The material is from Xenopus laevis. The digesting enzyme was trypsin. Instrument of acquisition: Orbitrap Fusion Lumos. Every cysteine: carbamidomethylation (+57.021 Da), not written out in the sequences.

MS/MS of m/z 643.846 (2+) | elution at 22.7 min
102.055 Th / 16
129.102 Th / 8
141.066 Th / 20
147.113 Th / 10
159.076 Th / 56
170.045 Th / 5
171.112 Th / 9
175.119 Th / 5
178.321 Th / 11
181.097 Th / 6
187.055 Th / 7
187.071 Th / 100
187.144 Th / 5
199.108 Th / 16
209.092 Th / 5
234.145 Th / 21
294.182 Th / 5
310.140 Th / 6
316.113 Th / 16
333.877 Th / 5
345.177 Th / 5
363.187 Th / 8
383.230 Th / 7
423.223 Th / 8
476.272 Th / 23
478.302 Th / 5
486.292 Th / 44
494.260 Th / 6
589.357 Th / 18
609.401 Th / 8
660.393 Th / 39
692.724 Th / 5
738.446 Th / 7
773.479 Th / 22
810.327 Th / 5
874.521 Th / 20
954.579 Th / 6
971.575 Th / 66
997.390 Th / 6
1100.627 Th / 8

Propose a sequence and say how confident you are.
GEEPTLALLESK
Assignment confidence: 0.99

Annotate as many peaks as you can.
imm(E) at 102.055, y1-H2O at 129.102, y1 at 147.113, a2 at 159.076, internal PT-CO at 171.112, internal PT-H2O at 181.097, b2 at 187.071, internal PT at 199.108, y2 at 234.145, b3 at 316.113, y3-H2O at 345.177, y3 at 363.187, internal PTLA at 383.230, y4 at 476.272, y9++ at 486.292, y5 at 589.357, internal PTLALL at 609.401, y6 at 660.393, y7 at 773.479, y8 at 874.521, y9 at 971.575, y10 at 1100.627